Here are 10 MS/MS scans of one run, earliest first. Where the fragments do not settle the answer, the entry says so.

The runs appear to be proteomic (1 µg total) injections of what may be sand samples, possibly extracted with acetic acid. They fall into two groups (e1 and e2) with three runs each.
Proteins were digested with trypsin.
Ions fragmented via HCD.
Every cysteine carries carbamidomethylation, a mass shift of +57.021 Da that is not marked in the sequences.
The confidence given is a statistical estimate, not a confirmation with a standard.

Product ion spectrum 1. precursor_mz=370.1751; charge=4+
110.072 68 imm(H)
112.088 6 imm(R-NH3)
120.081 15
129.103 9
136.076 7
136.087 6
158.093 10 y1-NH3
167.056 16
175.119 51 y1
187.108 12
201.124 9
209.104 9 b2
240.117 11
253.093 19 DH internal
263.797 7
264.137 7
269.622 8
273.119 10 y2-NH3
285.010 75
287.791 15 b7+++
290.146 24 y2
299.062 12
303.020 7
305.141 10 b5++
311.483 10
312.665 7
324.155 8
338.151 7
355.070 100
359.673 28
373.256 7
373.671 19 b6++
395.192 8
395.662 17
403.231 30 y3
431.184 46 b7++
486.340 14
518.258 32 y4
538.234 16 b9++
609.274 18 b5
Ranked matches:
- AHREDHDVDLDR: confident

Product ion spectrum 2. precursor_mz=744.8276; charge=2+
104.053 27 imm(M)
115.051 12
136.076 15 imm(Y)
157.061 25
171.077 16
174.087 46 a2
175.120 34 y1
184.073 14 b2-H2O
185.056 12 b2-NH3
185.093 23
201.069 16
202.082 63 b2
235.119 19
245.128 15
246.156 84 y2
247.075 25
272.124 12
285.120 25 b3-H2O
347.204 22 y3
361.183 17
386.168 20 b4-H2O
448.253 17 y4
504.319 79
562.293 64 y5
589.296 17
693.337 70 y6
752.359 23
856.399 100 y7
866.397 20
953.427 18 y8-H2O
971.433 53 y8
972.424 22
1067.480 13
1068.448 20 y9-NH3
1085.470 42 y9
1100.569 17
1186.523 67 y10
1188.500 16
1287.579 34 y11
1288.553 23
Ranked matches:
- NSTTNDYMNTTAR: confident
Looks chimeric with: MDSSNSNYEVDAR, 2+, precursor 744.31. Ions: b2 247.075, y3 361.183, y5 589.296, y6 752.359, y7 866.397, y9 1067.480

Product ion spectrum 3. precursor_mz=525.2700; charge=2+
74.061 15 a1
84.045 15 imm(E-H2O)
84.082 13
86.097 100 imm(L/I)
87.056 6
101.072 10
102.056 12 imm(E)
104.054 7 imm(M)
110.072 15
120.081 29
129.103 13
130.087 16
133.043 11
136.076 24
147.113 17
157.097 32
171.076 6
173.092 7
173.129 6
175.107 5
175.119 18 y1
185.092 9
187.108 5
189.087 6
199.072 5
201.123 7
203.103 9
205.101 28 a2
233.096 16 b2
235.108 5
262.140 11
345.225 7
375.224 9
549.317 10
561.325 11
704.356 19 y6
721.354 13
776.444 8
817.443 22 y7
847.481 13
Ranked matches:
- TMLSEELAR: fairly confident
Looks chimeric with: TTAGGIGFAVR, 2+, precursor 525.29. Ions: b2 203.103, y3 345.225, y5 549.317, y8 776.444, y9 847.481

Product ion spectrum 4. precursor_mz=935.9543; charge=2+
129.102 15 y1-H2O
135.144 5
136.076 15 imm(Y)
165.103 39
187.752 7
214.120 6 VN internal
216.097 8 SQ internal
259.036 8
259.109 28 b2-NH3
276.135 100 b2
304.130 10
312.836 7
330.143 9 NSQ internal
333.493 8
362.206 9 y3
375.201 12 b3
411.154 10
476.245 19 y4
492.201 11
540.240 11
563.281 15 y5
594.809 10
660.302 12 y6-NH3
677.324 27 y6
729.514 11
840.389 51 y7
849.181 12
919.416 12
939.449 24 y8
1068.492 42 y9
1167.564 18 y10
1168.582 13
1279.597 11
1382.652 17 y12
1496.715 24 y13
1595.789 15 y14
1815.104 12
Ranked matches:
- FQVNSQVEVYNSNTNK: confident

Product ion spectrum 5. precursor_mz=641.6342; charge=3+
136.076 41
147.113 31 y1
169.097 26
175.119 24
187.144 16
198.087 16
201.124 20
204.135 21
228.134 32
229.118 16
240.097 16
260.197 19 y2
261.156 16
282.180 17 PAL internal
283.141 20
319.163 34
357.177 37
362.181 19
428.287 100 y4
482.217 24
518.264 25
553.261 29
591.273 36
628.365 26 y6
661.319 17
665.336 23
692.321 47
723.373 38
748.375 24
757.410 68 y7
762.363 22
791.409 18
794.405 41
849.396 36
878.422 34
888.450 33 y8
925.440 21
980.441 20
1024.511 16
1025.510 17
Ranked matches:
- GAGGFGSTGQNTMEAEPALK: fairly confident

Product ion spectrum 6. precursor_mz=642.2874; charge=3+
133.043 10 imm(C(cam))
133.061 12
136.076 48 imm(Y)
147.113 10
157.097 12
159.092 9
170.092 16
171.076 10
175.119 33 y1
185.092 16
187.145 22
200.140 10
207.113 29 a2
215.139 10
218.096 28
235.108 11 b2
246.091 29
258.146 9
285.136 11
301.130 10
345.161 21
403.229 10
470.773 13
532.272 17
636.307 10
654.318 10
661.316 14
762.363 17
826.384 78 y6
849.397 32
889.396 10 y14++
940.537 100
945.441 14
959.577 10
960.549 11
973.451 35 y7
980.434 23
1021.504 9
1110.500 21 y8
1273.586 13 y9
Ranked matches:
- FSTGCVYHFPNYNYR: confident

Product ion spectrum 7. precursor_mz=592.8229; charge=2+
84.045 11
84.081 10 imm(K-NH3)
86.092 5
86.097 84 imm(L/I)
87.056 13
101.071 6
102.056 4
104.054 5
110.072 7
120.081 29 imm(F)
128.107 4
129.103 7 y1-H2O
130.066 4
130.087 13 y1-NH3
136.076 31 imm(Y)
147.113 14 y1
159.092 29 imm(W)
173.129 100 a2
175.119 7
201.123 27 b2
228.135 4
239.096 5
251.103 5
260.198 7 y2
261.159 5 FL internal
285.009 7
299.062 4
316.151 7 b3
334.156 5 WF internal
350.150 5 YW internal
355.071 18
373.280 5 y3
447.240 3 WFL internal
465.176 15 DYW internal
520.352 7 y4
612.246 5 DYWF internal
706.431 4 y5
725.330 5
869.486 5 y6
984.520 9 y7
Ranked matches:
- SLDYWFLLK: confident

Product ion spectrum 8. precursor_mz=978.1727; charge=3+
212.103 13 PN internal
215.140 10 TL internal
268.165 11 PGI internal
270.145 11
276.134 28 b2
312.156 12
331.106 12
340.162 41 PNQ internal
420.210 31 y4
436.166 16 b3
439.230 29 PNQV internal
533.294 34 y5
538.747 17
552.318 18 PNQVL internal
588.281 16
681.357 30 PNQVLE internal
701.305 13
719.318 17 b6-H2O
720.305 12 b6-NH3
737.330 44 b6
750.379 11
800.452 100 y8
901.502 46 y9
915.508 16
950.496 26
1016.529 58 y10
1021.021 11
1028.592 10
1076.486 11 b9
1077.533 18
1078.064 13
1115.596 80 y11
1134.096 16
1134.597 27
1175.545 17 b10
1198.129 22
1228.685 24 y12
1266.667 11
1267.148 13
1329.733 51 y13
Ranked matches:
- FQCSTLPNQVLESVTIVDTPGILSGEK: confident

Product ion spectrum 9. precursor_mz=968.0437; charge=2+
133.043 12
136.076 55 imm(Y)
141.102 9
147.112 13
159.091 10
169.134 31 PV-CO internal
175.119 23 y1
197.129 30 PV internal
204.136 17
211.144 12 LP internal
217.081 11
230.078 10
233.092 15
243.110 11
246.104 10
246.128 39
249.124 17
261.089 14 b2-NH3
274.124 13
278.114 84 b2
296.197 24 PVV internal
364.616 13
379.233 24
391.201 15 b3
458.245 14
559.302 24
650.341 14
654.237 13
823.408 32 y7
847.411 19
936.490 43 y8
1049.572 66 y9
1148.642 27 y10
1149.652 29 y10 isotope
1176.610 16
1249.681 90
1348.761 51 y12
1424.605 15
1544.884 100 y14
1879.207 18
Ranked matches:
- YNLPVVTVIINNSGIYR: confident
Looks chimeric with: MVINAMNSGANVFMADFEDSNSPTWR, 3+, precursor 968.77. Ions: b4 458.245, y4 559.302, y7 847.411, y12 1424.605

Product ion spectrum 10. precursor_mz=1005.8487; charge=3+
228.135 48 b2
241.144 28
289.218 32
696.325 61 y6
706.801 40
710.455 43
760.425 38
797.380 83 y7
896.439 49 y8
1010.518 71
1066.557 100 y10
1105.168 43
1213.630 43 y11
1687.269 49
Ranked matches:
- NIVSAVTNNMPLWFTNFGLVTFDTTGR: tentative